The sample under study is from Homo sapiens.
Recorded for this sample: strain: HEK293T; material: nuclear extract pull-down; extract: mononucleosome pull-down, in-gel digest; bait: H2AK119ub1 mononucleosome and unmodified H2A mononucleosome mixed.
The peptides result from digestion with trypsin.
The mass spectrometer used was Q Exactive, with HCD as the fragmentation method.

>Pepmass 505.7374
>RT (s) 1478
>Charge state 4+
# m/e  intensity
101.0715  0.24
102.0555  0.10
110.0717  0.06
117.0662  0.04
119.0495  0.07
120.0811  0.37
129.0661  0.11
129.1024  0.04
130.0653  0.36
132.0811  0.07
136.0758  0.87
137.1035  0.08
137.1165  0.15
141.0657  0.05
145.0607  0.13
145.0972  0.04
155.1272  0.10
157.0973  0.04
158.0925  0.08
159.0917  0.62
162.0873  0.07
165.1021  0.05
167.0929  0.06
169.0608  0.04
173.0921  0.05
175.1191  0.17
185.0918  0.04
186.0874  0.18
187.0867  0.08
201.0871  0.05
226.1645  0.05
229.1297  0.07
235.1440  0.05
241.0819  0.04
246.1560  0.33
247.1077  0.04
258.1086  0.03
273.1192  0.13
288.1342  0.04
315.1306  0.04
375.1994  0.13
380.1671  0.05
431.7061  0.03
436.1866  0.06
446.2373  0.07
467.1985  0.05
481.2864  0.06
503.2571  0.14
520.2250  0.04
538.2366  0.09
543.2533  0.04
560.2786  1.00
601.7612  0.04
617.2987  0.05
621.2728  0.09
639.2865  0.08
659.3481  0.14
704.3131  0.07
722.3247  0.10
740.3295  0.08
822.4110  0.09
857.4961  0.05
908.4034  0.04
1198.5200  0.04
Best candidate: NAH[+57.0215]SATTWSGQYVGGAEAR
Probability: 0.85
Close rivals: anything else (0.15)
Modified residues: carbamidomethylation on H3
Formula: C85H126N28O30
Mass error: +0.5 ppm
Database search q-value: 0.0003
From protein: Streptavidin (P22629)
Taxon: Streptomyces avidinii
Observed mass: 2018.920 Da
Stretches of unproven order: N1-A2, W8-Q11
Ion assignments: [(175.1191, "y1 +R"), (246.1560, "y2 +A"), (375.1994, "y3 +E"), (446.2373, "y4 +A"), (503.2571, "y5 +G"), (560.2786, "y6 +G"), (659.3481, "y7 +V"), (822.4110, "y8 +Y"), (186.0874, "b2 +NA"), (380.1671, "b3 +H[+57.0215]"), (467.1985, "b4 +S"), (538.2366, "b5 +A"), (639.2865, "b6 +T"), (740.3295, "b7 +T"), (1198.5200, "b11"), (229.1297, "y2-NH3"), (543.2533, "y6-NH3"), (169.0608, "b2-NH3"), (520.2250, "b5-H2O"), (621.2728, "b6-H2O"), (722.3247, "b7-H2O"), (908.4034, "b8-H2O"), (158.0925, "a2"), (117.0662, "int SG-CO"), (129.0661, "int GA"), (129.1024, "int VG-CO"), (145.0607, "int SG"), (145.0972, "int AT-CO"), (157.0973, "int VG"), (173.0921, "int AT"), (201.0871, "int AE"), (258.1086, "int GAE"), (273.1192, "int SGQ"), (288.1342, "int TW"), (315.1306, "int GGAE"), (101.0715, "imm Q"), (102.0555, "imm E"), (110.0717, "imm H"), (136.0758, "imm Y"), (159.0917, "imm W")]